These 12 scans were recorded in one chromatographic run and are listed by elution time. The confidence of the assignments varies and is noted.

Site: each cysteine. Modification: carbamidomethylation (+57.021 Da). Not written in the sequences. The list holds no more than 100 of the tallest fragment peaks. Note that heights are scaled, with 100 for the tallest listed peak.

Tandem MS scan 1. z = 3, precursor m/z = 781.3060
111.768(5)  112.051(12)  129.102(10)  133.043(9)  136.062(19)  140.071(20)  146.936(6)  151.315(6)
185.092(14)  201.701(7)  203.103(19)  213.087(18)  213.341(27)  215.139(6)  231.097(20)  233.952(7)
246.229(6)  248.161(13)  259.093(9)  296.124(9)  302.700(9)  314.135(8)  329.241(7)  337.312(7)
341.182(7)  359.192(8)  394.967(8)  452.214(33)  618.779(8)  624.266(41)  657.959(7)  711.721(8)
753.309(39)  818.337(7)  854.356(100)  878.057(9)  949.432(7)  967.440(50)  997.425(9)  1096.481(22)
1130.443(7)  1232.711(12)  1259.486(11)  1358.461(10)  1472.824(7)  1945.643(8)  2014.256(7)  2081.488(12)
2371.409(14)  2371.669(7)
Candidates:
1) ETTCS(+79.97)KESNEELTESCETK: 0.40
2) ETTCSKES(+79.97)NEELTESCETK: 0.35
3) ETT(+79.97)CSKESNEELTESCETK: 0.10
Observed mass: 2340.896 Da
Interpreted peaks (top candidate): 854.356 -> y7, 967.440 -> y8, 624.266 -> y5, 753.309 -> y6, 1096.481 -> y9, 231.097 -> b2, 203.103 -> a2, 213.087 -> b2-H2O, 248.161 -> y2, 129.102 -> y1-H2O, 133.043 -> C(cam) immonium, 259.093 -> int(EE), 314.135 -> b3-H2O, 359.192 -> y3-H2O, 949.432 -> y8-H2O, 818.337 -> b7-H3PO4, 215.139 -> int(LT)

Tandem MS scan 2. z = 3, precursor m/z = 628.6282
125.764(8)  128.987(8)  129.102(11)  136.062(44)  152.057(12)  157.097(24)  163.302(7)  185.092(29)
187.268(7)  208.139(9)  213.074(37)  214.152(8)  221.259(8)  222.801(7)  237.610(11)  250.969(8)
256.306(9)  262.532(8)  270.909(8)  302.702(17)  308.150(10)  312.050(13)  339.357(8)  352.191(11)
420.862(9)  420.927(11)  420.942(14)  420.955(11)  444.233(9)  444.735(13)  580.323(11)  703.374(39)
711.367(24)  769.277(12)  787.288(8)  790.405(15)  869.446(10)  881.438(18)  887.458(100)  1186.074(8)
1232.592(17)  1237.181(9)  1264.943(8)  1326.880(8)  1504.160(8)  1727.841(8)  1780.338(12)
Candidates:
1) TS(+79.97)SKESSPIPSPTSDRK: 0.25
2) TSS(+79.97)KESSPIPSPTSDRK: 0.20
3) TSSKESS(+79.97)PIPSPTSDRK: 0.20
4) T(+79.97)SSKESSPIPSPTSDRK: 0.15
Observed mass: 1882.863 Da
Interpreted peaks (top candidate): 887.458 -> y8, 703.374 -> y6, 790.405 -> y7, 769.277 -> b7-H2O, 352.191 -> y6++, 129.102 -> y1-H2O, 869.446 -> y8-H2O, 444.233 -> y8++, 787.288 -> b7

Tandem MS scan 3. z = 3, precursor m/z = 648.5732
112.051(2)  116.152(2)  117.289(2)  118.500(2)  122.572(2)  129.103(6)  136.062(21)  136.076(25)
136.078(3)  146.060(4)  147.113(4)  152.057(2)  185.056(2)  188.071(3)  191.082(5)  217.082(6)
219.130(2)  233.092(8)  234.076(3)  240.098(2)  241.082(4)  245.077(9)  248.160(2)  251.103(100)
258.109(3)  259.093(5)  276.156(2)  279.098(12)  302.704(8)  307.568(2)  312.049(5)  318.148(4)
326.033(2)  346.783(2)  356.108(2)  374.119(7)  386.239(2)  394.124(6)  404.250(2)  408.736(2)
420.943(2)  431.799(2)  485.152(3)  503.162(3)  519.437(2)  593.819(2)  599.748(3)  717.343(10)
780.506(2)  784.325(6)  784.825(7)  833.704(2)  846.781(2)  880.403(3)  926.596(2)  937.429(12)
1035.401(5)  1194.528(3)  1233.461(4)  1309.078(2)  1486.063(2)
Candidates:
1) DYDEEEQGYDS(+79.97)EKEK: 0.99
Bond coverage: 6 of 14
Observed mass: 1942.698 Da
Interpreted peaks: 251.103 -> a2, 136.076 -> Y immonium, 937.429 -> y8-H3PO4, 279.098 -> b2, 717.343 -> y6-H3PO4, 245.077 -> int(DE), 374.119 -> int(DEE), 784.825 -> y13-H3PO4++ isotope, 217.082 -> int(DE-CO), 784.325 -> y13-H3PO4++, 129.103 -> y1-H2O, 394.124 -> b3, 1035.401 -> y8, 259.093 -> int(EE), 241.082 -> int(EE-H2O), 147.113 -> y1, 880.403 -> y7-H3PO4, 503.162 -> int(DEEE), 258.109 -> int(EQ), 1194.528 -> y10-H3PO4, 404.250 -> y3, 386.239 -> y3-H2O, 240.098 -> int(EQ-H2O), 356.108 -> int(DEE-H2O), 276.156 -> y2

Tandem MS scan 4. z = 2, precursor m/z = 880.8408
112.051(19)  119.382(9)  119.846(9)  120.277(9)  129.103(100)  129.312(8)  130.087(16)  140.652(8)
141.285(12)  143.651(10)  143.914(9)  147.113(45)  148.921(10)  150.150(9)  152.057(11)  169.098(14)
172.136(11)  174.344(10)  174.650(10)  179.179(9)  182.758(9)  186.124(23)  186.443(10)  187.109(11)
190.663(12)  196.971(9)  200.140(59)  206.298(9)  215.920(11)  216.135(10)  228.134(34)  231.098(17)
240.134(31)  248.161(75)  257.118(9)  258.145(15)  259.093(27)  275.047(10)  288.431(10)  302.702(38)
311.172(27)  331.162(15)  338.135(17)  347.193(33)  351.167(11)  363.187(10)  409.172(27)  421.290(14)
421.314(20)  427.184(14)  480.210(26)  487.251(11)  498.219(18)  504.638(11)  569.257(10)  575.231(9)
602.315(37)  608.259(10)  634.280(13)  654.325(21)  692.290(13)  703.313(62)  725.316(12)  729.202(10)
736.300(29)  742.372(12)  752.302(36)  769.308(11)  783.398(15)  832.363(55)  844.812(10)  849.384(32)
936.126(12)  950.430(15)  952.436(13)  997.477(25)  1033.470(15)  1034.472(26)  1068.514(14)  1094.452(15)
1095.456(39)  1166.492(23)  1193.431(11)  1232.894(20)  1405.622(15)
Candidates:
1) EEPAAAGS(+79.97)GAAS(+79.97)PSAAEK: 0.99
Bond coverage: 8 of 17
Observed mass: 1759.667 Da
Interpreted peaks: 129.103 -> y1-H2O, 147.113 -> y1, 602.315 -> y6, 347.193 -> y3, 240.134 -> int(PAA), 409.172 -> b4-H2O, 311.172 -> int(PAAA), 259.093 -> b2, 480.210 -> b5-H2O, 498.219 -> b5, 231.098 -> a2, 338.135 -> b3-H2O, 130.087 -> y1-NH3, 258.145 -> y2-H2O, 1094.452 -> y12-H3PO4, 427.184 -> b4, 742.372 -> y8-H3PO4, 769.308 -> y7, 487.251 -> y5-H2O, 569.257 -> b6

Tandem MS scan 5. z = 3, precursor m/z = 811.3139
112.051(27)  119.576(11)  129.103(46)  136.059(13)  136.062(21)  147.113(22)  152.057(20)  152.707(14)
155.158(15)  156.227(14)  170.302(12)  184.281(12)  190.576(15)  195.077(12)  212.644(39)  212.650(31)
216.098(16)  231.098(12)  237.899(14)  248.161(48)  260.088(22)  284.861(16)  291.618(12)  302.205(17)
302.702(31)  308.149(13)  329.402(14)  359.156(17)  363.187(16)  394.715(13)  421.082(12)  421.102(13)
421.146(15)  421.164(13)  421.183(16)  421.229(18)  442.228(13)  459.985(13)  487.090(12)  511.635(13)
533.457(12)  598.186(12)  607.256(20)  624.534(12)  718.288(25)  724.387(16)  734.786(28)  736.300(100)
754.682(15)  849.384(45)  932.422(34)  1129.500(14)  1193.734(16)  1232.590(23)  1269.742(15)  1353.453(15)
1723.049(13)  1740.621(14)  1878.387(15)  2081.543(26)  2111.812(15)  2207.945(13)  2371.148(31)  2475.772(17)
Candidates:
1) SDGVKES(+79.97)SES(+79.97)TNTTIEDEDTK: 0.10
2) SDGVKES(+79.97)S(+79.97)ESTNTTIEDEDTK: 0.10
3) SDGVKESS(+79.97)ES(+79.97)TNTTIEDEDTK: 0.10
4) SDGVKES(+79.97)SEST(+79.97)NTTIEDEDTK: 0.10
Observed mass: 2430.920 Da
Interpreted peaks (top candidate): 736.300 -> y6, 248.161 -> y2, 129.103 -> y1-H2O, 849.384 -> y7, 932.422 -> y8-H2O, 718.288 -> y6-H2O, 260.088 -> b3, 147.113 -> y1, 607.256 -> y5, 359.156 -> b4, 363.187 -> y3

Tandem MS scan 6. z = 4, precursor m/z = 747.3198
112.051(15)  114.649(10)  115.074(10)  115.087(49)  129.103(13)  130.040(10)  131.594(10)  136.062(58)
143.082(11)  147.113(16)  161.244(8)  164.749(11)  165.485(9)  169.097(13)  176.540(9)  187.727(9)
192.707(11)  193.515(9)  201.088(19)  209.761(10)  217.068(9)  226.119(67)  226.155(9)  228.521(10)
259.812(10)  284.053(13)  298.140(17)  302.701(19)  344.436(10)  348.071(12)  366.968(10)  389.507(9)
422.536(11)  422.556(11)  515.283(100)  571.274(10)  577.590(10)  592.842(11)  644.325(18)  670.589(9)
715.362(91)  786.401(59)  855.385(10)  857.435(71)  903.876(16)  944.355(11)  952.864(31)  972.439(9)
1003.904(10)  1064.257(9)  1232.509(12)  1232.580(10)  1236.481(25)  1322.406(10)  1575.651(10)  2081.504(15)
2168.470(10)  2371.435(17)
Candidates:
1) KAEGAAT(+79.97)EEEGT(+79.97)PKESEPQAAAEPAEAK: 0.50
2) KAEGAATEEEGT(+79.97)PKES(+79.97)EPQAAAEPAEAK: 0.20
3) KAEGAAT(+79.97)EEEGTPKES(+79.97)EPQAAAEPAEAK: 0.15
Observed mass: 2985.250 Da
Interpreted peaks (top candidate): 515.283 -> y5, 715.362 -> y7, 857.435 -> y9, 786.401 -> y8, 952.864 -> b17++, 644.325 -> y6, 298.140 -> int(AEP), 903.876 -> b17-H3PO4++, 147.113 -> y1, 129.103 -> y1-H2O, 944.355 -> b17-NH3++, 571.274 -> int(PKESE)

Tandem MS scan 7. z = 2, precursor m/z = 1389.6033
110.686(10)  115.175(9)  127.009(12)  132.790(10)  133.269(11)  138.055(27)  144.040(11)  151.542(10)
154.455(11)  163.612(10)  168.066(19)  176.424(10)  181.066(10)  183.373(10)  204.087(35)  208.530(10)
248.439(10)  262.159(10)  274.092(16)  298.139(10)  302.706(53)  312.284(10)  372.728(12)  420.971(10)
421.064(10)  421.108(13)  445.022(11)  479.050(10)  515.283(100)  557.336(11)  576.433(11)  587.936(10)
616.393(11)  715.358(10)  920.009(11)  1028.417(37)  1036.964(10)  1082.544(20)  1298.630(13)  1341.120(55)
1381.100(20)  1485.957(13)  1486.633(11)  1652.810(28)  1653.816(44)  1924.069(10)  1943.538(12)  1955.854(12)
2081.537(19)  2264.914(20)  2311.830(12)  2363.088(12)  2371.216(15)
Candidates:
1) AEGAATEEEGT(+79.97)PKESEPQAAAEPAEAK: 0.55
2) AEGAAT(+79.97)EEEGTPKESEPQAAAEPAEAK: 0.05
Observed mass: 2777.192 Da
Interpreted peaks (top candidate): 515.283 -> y5, 1653.816 -> y16 isotope, 1028.417 -> b11-H3PO4, 1652.810 -> y16, 1082.544 -> y11, 1381.100 -> parent-NH3++, 1298.630 -> y13, 298.139 -> int(AEP), 715.358 -> y7

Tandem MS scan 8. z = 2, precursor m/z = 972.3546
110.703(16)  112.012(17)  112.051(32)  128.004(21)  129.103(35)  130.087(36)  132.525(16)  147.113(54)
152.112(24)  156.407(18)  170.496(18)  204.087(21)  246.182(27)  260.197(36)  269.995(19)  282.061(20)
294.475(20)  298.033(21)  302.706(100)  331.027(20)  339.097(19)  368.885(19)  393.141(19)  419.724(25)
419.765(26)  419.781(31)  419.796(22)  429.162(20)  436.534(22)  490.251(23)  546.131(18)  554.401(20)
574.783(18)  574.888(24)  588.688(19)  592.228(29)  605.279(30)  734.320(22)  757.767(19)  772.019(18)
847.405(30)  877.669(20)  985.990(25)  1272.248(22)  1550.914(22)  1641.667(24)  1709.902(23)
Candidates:
1) ES(+79.97)TESS(+79.97)NTTIEDEDVK: 0.10
2) ES(+79.97)TESSNT(+79.97)TIEDEDVK: 0.10
3) ES(+79.97)TES(+79.97)SNTTIEDEDVK: 0.10
4) ESTES(+79.97)SNT(+79.97)TIEDEDVK: 0.10
Observed mass: 1942.695 Da
Interpreted peaks (top candidate): 147.113 -> y1, 130.087 -> y1-NH3, 129.103 -> y1-H2O, 847.405 -> y7, 605.279 -> y5, 246.182 -> y2, 490.251 -> y4, 734.320 -> y6, 429.162 -> b4-H3PO4

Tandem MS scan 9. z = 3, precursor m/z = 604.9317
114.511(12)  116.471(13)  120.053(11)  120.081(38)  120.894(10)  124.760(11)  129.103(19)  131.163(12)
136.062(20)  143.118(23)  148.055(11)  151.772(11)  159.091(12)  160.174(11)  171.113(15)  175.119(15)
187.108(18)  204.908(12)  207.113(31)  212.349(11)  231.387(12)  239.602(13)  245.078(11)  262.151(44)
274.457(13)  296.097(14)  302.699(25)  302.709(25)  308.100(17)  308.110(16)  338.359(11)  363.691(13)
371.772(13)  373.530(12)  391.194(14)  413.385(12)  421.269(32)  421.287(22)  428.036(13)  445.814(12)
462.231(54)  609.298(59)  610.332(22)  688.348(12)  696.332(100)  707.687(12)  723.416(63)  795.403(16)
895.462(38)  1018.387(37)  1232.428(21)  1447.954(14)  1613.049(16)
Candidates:
1) AVTHTS(+79.97)PEDVSFAESR: 0.80
2) AVTHT(+79.97)SPEDVSFAESR: 0.10
Observed mass: 1811.773 Da
Interpreted peaks (top candidate): 696.332 -> y6, 609.298 -> y5, 462.231 -> y4, 262.151 -> y2, 120.081 -> F immonium, 1018.387 -> b9, 143.118 -> a2, 795.403 -> y7, 171.113 -> b2, 175.119 -> y1, 391.194 -> y3

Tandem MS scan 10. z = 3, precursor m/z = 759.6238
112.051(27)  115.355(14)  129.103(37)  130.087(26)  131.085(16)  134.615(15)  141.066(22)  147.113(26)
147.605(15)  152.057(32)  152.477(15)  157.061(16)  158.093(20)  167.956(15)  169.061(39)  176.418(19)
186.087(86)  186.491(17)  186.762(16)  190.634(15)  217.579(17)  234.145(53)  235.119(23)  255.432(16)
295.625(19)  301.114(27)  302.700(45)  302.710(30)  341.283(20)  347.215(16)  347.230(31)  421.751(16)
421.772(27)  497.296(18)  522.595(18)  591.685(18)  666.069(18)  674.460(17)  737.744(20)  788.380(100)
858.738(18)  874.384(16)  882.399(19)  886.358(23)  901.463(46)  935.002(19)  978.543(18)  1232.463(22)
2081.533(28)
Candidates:
1) ANDESNEHS(+79.97)DVIDS(+79.97)QELSK: 0.55
2) ANDES(+79.97)NEHSDVIDS(+79.97)QELSK: 0.35
Observed mass: 2275.850 Da
Interpreted peaks (top candidate): 788.380 -> y7-H3PO4, 186.087 -> b2, 234.145 -> y2, 901.463 -> y8-H3PO4, 169.061 -> b2-NH3, 129.103 -> y1-H2O, 347.230 -> y3, 301.114 -> b3, 147.113 -> y1, 130.087 -> y1-NH3, 886.358 -> y7, 158.093 -> a2

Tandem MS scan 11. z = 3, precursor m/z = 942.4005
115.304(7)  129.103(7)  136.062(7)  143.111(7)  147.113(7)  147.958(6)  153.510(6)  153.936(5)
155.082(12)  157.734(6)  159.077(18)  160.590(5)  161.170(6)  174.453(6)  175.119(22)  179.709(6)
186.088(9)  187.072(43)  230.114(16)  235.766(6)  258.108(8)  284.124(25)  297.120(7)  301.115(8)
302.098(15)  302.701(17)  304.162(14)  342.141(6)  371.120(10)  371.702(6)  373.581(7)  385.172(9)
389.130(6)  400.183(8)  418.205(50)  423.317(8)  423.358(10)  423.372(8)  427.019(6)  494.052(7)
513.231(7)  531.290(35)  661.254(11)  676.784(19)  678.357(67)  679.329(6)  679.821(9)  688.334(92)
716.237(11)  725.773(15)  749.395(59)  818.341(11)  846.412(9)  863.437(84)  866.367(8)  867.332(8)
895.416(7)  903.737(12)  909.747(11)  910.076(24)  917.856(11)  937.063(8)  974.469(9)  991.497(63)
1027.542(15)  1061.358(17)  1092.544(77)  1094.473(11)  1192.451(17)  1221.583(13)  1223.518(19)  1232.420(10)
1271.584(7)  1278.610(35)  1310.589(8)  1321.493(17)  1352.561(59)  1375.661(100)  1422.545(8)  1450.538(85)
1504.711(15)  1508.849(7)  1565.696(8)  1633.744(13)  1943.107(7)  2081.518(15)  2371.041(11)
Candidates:
1) GEDSS(+79.97)EEKHLEEPGETQNAFLNER: 0.85
2) GEDS(+79.97)SEEKHLEEPGETQNAFLNER: 0.10
Bond coverage: 17 of 23
Observed mass: 2824.180 Da
Interpreted peaks (top candidate): 1375.661 -> y12, 688.334 -> y12++, 1450.538 -> b12, 863.437 -> y7, 1092.544 -> y9, 678.357 -> y5, 991.497 -> y8, 749.395 -> y6, 1352.561 -> b12-H3PO4, 418.205 -> y3, 187.072 -> b2, 1278.610 -> y11, 531.290 -> y4, 284.124 -> int(EPG), 910.076 -> parent-H3PO4+++ isotope, 175.119 -> y1, 676.784 -> b12-H3PO4++, 1223.518 -> b11-H3PO4, 159.077 -> a2, 1321.493 -> b11, 1192.451 -> b10, 1061.358 -> b9-H2O, 230.114 -> int(TQ), 302.098 -> b3, 1504.711 -> y13, 725.773 -> b12++, 304.162 -> y2, 1221.583 -> y10, 1633.744 -> y14, 155.082 -> int(PG), 1094.473 -> b10-H3PO4, 917.856 -> b16++, 661.254 -> b11++, 716.237 -> b7-H3PO4, 818.341 -> b15-H3PO4++, 909.747 -> parent-H3PO4+++, 371.120 -> b4-H2O, 679.821 -> y12-NH3++, 385.172 -> int(PGET), 186.088 -> int(NA), 974.469 -> y8-NH3, 846.412 -> y7-NH3, 1422.545 -> a12, 867.332 -> b15++, 513.231 -> int(PGETQ), 389.130 -> b4, 679.329 -> y12-H2O++

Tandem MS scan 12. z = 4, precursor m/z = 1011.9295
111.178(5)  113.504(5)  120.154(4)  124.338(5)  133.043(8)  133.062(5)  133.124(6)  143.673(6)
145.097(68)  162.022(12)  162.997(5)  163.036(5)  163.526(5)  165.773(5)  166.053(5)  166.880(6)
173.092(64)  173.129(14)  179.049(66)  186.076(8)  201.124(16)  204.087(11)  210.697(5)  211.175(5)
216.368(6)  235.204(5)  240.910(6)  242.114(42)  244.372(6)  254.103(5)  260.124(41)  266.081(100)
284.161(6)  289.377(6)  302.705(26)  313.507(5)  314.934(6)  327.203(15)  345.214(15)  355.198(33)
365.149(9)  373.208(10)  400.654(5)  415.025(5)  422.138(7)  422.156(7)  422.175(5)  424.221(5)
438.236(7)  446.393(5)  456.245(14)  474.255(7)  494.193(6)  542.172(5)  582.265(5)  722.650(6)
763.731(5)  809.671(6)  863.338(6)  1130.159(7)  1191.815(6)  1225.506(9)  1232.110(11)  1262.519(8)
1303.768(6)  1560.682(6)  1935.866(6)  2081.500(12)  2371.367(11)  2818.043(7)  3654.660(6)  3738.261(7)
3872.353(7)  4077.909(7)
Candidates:
1) TASLTSAS(+79.97)SVDGSRPQACTHSESSEGLGQVNHTMEVSC: 0.25
2) TASLTSASS(+79.97)VDGSRPQACTHSESSEGLGQVNHTMEVSC: 0.20
3) TASLTSASSVDGS(+79.97)RPQACTHSESSEGLGQVNHTMEVSC: 0.10
4) TASLTSASSVDGSRPQACTHS(+79.97)ESSEGLGQVNHTMEVSC: 0.10
Observed mass: 4043.689 Da
Interpreted peaks (top candidate): 266.081 -> y2, 145.097 -> a2, 179.049 -> y1, 173.092 -> b2, 242.114 -> b3-H2O, 260.124 -> b3, 355.198 -> b4-H2O, 201.124 -> int(SL), 345.214 -> a4, 456.245 -> b5-H2O, 173.129 -> int(SL-CO), 373.208 -> b4, 365.149 -> y3, 133.043 -> C(cam) immonium, 474.255 -> b5, 494.193 -> y4, 1560.682 -> y14, 863.338 -> y7

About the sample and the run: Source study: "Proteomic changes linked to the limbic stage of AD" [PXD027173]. The sample was obtained from Homo sapiens. Cryostat sections lysed in SDS/DTT, alkylated, ethanol precipitated; lysines chemically acetylated with NAS-d3 for global/acetylome, or Fe(III)-IMAC phosphopeptide enrichment; tryptic digestion; nanoLC C18 on Q Exactive HF-X, top20 or top15 DDA. Sample details: material: brain tissue, CA1 field of hippocampus; clinical group: Alzheimer's disease (Braak stage III-IV); extract: Fe(III)-IMAC phosphopeptide enrichment. Protease: trypsin. The method of fragmentation was HCD.